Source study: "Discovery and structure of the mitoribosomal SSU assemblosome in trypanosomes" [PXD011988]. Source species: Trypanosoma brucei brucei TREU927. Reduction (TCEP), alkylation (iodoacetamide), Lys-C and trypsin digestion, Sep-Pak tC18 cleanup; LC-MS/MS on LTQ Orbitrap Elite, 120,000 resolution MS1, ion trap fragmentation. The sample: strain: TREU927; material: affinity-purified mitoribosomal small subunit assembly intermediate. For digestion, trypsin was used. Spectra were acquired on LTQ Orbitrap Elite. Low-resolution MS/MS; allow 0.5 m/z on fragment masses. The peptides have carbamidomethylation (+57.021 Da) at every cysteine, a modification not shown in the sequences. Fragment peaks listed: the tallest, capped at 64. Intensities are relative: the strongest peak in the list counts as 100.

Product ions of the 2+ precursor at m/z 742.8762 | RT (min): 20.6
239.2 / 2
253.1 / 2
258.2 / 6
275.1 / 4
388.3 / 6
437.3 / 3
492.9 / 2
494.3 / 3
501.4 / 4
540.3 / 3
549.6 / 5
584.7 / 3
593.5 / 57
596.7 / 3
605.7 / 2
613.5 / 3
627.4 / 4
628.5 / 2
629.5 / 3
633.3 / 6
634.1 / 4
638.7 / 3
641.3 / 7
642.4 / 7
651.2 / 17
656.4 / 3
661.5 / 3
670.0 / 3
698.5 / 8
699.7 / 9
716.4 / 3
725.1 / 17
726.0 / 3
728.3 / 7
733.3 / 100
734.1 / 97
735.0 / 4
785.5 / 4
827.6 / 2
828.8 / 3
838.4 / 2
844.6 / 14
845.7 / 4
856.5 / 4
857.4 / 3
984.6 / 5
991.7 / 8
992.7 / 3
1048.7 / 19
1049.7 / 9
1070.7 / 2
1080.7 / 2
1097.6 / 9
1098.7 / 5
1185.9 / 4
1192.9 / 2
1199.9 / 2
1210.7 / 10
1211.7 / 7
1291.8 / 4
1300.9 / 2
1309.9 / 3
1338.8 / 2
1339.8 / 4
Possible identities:
#1 SPDHGFSQQLLQK: 0.99
Modified residues: none
Calculated mass: 1483.7419 Da
Share of listed intensity explained: 60%
Bond coverage: 12 of 12
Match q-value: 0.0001
Residues the ladder does not order: none
Ion assignments: prec-H2O++ at 734.1, y10++ at 593.5, y9 at 1048.7, y11++ at 651.2, y7 at 844.6, b11 at 1210.7, y12++ at 699.7, y9 iso1 at 1049.7, b10 at 1097.6, y8 at 991.7, b6 at 641.3, b7 at 728.3, b11 iso1 at 1211.7, y2-NH3 at 258.2, y3 at 388.3, b9 at 984.6, b10 iso1 at 1098.7, y4 at 501.4, y7 iso1 at 845.7, y10 at 1185.9, b8 at 856.5, b4 at 437.3, y8 iso1 at 992.7, y5 at 629.5, b5 at 494.3, b8 iso1 at 857.4, y7-NH3 at 827.6, y11 at 1300.9, b10-NH3 at 1080.7, b8-H2O at 838.4, b12 at 1338.8